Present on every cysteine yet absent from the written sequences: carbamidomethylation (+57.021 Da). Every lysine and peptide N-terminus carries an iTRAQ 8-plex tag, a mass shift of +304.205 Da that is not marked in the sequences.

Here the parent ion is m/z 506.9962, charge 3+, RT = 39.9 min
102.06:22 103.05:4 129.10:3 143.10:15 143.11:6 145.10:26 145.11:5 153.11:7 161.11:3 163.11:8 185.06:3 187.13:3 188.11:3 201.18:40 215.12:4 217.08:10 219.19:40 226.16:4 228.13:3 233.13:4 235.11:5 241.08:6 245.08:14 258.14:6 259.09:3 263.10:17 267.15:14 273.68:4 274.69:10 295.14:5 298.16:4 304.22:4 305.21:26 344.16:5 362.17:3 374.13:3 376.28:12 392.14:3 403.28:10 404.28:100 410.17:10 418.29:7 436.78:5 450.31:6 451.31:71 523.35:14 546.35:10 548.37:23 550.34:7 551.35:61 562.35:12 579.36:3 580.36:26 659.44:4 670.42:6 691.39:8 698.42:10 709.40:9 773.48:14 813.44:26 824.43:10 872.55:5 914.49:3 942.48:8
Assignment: LQLNVVPK (prob. 99%)
Mods: only the fixed ones; Formula: C56[13C]14H123N17[15N]2O17; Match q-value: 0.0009; Source protein: Phosphatidylinositol 4-kinase type 2 (C7M84_019796, A0A3R7P6C5); Protein's organism: Penaeus vannamei; Observed mass: 1517.967 Da
Labelled peaks: y1 2+ = 226.16 | y2 2+ = 274.69 | cleaved tag = 305.21 | b1 = 418.29 | y1 = 451.31 | b2 = 546.35 | y2 = 548.37 | y7 2+ = 551.35 | b3 = 659.44 | b4 = 773.48 | b5 = 872.55

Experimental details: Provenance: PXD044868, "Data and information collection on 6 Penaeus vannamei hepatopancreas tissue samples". The sample is from Penaeus vannamei. Experimental condition: material: hepatopancreas; treatment: white spot syndrome virus infection; time: 12 h post infection. Proteins were subjected to digestion with trypsin. The spectra were recorded on Q Exactive HF.